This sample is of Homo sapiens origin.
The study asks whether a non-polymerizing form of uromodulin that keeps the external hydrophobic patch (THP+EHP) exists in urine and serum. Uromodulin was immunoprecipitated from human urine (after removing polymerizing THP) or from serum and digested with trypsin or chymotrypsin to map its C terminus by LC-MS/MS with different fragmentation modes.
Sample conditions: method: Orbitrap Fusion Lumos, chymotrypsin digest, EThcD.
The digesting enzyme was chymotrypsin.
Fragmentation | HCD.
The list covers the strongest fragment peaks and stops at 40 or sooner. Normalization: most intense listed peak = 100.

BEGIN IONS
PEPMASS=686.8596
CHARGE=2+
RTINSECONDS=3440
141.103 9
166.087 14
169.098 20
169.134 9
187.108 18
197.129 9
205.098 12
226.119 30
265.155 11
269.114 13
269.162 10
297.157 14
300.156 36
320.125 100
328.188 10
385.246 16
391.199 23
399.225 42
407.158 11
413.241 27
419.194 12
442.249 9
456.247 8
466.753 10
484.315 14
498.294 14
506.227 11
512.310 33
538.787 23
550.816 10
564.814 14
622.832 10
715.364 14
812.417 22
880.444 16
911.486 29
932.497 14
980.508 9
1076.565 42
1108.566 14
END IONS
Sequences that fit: {"GAPAPVSGEKDVVF": "fairly high, 90%"}
Molecular formula: C62H97N15O20 | Error: +0.9 ppm | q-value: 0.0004 | Neutral mass: 1371.705 Da | Termini: one end was not made by the enzyme | Residues the ladder does not order: G1-A2, P5-V6, S7-V12
Annotation:
* 166.087 = y1
* 265.155 = y2
* 880.444 = y8
* 1076.565 = y10
* 538.787 = y10^2
* 622.832 = y12^2
* 226.119 = b3
* 297.157 = b4
* 1108.566 = b12
* 269.162 = a4